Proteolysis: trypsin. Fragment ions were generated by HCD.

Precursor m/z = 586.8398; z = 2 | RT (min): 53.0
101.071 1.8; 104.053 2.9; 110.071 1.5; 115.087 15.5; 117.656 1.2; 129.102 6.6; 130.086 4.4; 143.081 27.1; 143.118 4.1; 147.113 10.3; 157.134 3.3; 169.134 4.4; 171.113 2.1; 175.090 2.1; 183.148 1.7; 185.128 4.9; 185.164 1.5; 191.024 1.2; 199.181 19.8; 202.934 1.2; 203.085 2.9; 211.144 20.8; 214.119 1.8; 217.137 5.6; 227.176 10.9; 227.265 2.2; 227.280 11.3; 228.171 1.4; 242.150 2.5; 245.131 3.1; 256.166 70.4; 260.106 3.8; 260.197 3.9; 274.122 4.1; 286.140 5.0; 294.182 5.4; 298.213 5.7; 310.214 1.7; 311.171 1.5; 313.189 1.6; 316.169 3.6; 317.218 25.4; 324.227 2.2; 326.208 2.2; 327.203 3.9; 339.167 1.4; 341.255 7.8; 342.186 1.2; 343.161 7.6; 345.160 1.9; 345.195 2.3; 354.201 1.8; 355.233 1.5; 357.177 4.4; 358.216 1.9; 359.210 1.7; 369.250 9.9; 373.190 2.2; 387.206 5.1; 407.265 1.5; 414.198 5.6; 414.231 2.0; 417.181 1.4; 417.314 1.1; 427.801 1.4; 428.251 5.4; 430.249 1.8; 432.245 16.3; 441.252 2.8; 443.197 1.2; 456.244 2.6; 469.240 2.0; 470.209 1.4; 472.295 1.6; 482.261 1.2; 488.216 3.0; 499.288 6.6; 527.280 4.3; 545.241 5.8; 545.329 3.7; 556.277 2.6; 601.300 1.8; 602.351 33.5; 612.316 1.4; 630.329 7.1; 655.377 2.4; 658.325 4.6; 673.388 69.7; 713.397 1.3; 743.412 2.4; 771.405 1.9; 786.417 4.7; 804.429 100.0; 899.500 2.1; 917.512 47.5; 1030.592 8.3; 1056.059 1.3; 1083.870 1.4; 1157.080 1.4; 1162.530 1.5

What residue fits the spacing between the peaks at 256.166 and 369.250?
Here the gap is 113.084, a match for leucine or isoleucine (L/I) with its residue mass of 113.084.

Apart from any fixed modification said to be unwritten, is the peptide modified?
Negative.

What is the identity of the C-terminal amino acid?
K, that is, lysine.

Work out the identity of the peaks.
y1 +K = 147.11, y2 +I = 260.20, y3 +G = 317.22, y4 +D = 432.25, y5 +L = 545.33, y6 +G = 602.35, y7 +A = 673.39, y8 +M = 804.43, y9 +L = 917.51, y10 +L = 1030.59, b2 +AA = 143.08, b3 +L = 256.17, b4 +L = 369.25, y1-H2O = 129.10, y1-NH3 = 130.09, y4-H2O = 414.23, y7-H2O = 655.38, y8-H2O = 786.42, y9-H2O = 899.50, a2 = 115.09, a3 = 228.17, a4 = 341.26, int. GL-CO = 143.12, int. AL-CO = 157.13, int. GL = 171.11, int. MA-CO = 175.09, int. AL = 185.13, int. LL-CO = 199.18, int. MA = 203.09, int. LM-CO = 217.14, int. LL = 227.18, int. AGL = 242.15, int. LM = 245.13, int. MAG = 260.11, int. GLD = 286.14, int. ALL = 298.21, int. LMA = 316.17, int. GLDG = 343.16, int. AGLD = 357.18, int. LLM = 358.22, int. LMAG = 373.19, imm. M = 104.05

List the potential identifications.
1. AALLMAGLDGIK 99%